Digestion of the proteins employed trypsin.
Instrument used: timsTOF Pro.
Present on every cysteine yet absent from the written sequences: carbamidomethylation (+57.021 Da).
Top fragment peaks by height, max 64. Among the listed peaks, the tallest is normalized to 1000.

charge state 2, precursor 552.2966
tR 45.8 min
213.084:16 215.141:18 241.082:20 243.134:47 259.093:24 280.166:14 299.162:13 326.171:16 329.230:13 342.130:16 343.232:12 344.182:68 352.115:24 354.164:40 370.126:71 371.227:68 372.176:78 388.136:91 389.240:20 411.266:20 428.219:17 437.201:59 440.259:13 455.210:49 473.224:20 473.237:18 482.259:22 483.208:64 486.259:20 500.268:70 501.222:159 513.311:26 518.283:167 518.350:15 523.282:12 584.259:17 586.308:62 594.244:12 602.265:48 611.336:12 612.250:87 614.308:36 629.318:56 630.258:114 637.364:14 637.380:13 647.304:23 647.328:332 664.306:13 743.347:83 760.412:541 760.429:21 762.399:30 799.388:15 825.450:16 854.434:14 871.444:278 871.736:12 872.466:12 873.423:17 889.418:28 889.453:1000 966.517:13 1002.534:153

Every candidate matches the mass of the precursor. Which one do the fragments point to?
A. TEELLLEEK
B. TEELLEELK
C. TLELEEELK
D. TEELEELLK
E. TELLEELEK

Chosen: C (TLELEEELK). Count the b and y ions that match: 4 for A, 5 for B, 9 for C, 3 for D and 7 for E.

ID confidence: confident
Assignments: 889.453 y7 | 760.412 y6 | 647.328 y5 | 871.444 y7-18 | 518.283 y4 | 501.222 internal-ELEE | 1002.534 y8 | 388.136 internal-EEE | 372.176 internal-ELE | 370.126 internal-EEE-18 | 500.268 y4-18 | 344.182 b3 | 371.227 y3-18 | 586.308 b5 | 629.318 y5-18 | 243.134 internal-LE | 354.164 internal-ELE-18 | 259.093 internal-EE | 389.240 y3 | 241.082 internal-EE-18 | 215.141 b2 | 326.171 b3-18